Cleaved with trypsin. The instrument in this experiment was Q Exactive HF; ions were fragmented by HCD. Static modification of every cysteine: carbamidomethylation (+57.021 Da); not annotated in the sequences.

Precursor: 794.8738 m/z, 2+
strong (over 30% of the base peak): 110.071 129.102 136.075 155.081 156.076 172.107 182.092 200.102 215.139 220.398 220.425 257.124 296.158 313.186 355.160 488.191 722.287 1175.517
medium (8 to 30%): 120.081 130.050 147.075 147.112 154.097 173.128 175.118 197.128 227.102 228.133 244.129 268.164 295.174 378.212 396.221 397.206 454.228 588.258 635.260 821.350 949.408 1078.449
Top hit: QALTPEQVSFCATH [very strong, 99%]
Calculated mass: 1587.7351 Da
Error: -1.3 ppm
Matched intensity: 70%
Bonds covered: 11 of 13
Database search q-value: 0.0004
Specificity: one end was not made by the enzyme
Residues the ladder does not order: Q1-A2, C11-A12
Identified fragments:
- y(10), 1175.517
- b(3), 313.186
- y(1), 156.076
- y(6), 722.287
- imm. H, 110.071
- b(2), 200.102
- internal-PEQ, 355.160
- b(2)-H2O, 182.092
- a(2), 172.107
- y(2), 257.124
- y(4), 488.191
- internal-LT, 215.139
- b(3)-NH3, 296.158
- b(4)-NH3, 397.206
- b(3)-H2O, 295.174
- internal-QV, 228.133
- internal-PE, 227.102
- imm. F, 120.081
- y(7), 821.350
- y(5), 635.260
- internal-PEQV, 454.228
- y(8), 949.408
- b(4)-H2O, 396.221
- y(10)²⁺, 588.258
- y(9), 1078.449
- internal-LT-H2O, 197.128